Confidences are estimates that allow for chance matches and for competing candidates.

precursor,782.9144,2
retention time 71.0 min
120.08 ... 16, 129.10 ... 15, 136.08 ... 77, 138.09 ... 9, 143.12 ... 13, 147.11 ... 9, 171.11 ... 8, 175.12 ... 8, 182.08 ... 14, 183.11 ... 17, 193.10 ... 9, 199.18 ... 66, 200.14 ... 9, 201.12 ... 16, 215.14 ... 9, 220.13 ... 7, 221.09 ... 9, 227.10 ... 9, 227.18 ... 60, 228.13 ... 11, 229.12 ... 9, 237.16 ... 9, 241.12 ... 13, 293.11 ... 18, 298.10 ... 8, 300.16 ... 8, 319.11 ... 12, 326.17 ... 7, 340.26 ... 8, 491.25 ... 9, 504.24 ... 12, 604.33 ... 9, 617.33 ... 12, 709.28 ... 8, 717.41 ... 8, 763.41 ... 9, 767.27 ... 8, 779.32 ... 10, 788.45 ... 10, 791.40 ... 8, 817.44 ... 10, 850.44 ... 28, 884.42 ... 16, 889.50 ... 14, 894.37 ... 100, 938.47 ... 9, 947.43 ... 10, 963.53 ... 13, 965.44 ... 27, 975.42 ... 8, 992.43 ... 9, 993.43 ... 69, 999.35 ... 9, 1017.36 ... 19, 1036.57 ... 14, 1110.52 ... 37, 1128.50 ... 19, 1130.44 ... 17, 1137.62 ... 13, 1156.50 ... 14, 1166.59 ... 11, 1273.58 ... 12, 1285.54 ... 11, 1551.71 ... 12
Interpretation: GIEQTFTALIQESK
Confidence: 90%
Elemental formula: C69H113N17O24 | Theoretical neutral mass: 1563.8144 Da | Precursor error: -0.1 ppm | Measured neutral mass: 1563.814 Da | Residues whose order the peaks leave open: G1-I2, Q11-S13
Annotated peaks:
ion	m/z
y1	147.11
y4	491.25
y5	604.33
y6	717.41
y7	788.45
y8	889.50
y9	1036.57
y10	1137.62
b2	171.11
b3	300.16
y1-H2O	129.10
a2	143.12
immonium F	120.08

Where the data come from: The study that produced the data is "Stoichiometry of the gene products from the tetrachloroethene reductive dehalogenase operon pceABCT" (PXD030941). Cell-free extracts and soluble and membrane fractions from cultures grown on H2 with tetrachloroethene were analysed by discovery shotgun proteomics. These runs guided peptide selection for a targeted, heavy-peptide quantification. For digestion, trypsin was used. Instrument | Orbitrap Exploris 480.